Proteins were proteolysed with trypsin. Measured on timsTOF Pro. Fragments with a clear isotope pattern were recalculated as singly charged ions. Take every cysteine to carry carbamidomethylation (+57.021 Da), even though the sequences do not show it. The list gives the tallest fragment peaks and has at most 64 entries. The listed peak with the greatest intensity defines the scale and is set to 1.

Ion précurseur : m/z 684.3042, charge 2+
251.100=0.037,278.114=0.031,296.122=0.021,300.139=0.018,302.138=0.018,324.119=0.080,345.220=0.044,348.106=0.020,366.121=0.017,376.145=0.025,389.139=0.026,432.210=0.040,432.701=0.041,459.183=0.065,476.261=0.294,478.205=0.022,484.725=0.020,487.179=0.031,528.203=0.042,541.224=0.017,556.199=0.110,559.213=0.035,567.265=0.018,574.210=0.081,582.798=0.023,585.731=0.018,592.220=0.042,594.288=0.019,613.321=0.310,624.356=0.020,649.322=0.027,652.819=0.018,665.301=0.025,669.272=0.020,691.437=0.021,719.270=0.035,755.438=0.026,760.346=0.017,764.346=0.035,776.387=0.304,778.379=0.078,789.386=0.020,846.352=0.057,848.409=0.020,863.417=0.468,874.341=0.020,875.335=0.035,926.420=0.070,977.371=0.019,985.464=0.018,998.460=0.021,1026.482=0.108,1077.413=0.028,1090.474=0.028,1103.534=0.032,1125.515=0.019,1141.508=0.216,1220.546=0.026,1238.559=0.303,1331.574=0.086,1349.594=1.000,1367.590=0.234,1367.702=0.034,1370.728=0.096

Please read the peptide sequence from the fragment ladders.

The precursor has m/z 684.3042 and charge 2+, which gives a neutral mass of 1366.594 Da.

y-ion series, C-terminus onward, starting at 19.018 (water plus a proton):
y? 345.220: +326.202 = a stretch of undetermined residues
y? 476.261: +131.041 = M
y? 613.321: +137.060 = H
y? 776.387: +163.066 = Y
y? 863.417: +87.030 = S
y? 1026.482: +163.065 = Y
y? 1141.508: +115.026 = D
y? 1238.559: +97.051 = P
Beyond the last y ion, up to the whole peptide (MH+): 129.04 = E

What the steps support is EPDYSYHM[326.202]; they leave the rest open.

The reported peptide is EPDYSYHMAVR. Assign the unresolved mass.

326.202 Da is AVR, whose residues add up to 326.207.
Whole peptide: calculated 1366.598 Da, measured 1366.594.

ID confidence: 99%
Fragment ions:
251.100 YS internal
324.119 b3-H2O+
345.220 y3+
432.210 y7++
476.261 y4+
487.179 b4-H2O+
574.210 b5-H2O+
592.220 b5+
613.321 y5+
776.387 y6+
863.417 y7+
874.341 b7-H2O+
1026.482 y8+
1141.508 y9+
1220.546 y10-H2O+
1238.559 y10+